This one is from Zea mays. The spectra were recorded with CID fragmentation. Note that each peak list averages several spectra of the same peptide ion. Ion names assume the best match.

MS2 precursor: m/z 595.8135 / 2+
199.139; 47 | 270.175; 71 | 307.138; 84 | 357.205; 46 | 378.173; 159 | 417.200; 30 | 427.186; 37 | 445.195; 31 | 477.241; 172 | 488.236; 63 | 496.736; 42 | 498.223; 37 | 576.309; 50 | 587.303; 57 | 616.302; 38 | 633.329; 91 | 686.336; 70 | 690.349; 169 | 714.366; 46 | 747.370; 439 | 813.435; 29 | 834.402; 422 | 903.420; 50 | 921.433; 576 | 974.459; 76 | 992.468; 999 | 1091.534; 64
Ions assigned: y2 +C(cam)K (307.14), y3 +A (378.17), y4 +V (477.24), y5 +V (576.31), y6 +G (633.33), y7 +G (690.35), y8 +G (747.37), y9 +S (834.40), y10 +S (921.43), y11 +A (992.47), y11++ (496.74), y12 +V (1091.53), b2 +VV (199.14), b3 +A (270.18), b4 +S (357.21), b9 (714.37), b10 +V (813.44), y6-NH3 (616.30), y10-H2O (903.42), y11-H2O (974.46)
Hits:
#1 VVASSGGGVVAC(cam)K - 0.99
PTMs: carbamidomethylation on C12
Elemental formula: C49H87N15O17S
Theoretical neutral mass: 1189.6125 Da
Residues whose order the peaks leave open: C12-K13